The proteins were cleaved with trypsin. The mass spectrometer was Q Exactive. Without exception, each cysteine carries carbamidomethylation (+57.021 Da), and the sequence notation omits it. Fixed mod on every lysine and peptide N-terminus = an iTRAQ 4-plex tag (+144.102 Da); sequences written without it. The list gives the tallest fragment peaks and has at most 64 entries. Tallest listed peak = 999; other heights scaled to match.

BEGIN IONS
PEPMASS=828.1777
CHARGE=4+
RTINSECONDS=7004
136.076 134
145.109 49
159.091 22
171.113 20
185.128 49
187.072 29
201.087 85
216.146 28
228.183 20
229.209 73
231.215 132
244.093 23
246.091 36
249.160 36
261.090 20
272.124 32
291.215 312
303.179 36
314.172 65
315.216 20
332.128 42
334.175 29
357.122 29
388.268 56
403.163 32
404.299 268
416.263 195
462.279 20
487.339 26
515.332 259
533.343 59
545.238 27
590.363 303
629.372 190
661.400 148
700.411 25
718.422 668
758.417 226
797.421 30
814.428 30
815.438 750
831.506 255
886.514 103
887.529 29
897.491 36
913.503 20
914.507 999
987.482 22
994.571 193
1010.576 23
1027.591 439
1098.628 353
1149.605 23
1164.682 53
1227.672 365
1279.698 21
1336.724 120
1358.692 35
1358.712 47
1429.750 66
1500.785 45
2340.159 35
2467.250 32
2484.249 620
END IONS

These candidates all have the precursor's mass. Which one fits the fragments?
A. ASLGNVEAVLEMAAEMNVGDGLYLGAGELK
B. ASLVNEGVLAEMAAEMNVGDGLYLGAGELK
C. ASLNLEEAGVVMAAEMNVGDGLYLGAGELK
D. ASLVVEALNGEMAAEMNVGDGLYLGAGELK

B (ASLVNEGVLAEMAAEMNVGDGLYLGAGELK).

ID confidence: firm
Assignments: {"136.08": "imm. Y", "145.11": "intact tag", "171.11": "internal GL", "185.13": "internal LA", "187.07": "internal EG", "201.09": "internal AE", "216.15": "b1", "244.09": "internal NE", "246.09": "internal MN", "261.09": "internal EM", "272.12": "internal AAE", "291.22": "y1", "303.18": "b2", "314.17": "internal LAE", "332.13": "internal AEM", "334.18": "internal GLY", "388.27": "a3", "403.16": "internal AEMA", "404.30": "y2", "416.26": "b3", "487.34": "a4", "515.33": "b4", "533.34": "y3", "590.36": "y4", "629.37": "b5", "661.40": "y5", "700.41": "y6-H2O", "718.42": "y6", "758.42": "b6", "797.42": "b7-H2O", "815.44": "b7", "831.51": "y7", "886.51": "a8", "914.51": "b8", "994.57": "y8", "1027.59": "b9", "1098.63": "b10", "1164.68": "y10", "1227.67": "b11", "1279.70": "y11", "1336.72": "y12", "1358.71": "b12", "1429.75": "b13", "1500.79": "b14"}